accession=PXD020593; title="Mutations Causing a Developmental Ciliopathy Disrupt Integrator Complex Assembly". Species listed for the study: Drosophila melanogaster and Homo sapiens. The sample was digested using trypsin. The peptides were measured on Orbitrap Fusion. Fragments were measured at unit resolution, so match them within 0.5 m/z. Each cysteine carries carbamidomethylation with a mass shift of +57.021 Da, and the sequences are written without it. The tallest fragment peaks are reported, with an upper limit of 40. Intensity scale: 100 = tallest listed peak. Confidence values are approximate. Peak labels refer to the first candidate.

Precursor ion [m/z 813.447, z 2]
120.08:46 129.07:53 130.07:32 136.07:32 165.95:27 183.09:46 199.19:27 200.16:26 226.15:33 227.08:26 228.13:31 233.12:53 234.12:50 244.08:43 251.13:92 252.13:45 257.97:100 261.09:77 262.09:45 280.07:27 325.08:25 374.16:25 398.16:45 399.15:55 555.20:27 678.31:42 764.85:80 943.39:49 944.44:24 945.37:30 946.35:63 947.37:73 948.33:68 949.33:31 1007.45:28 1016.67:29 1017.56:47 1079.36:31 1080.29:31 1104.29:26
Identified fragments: y8 at 943.39 | b3-NH3 at 325.08 | a2 at 199.19 | y8 M+1 at 944.44
Best hit: LLDQNVDLAENLIR [60%]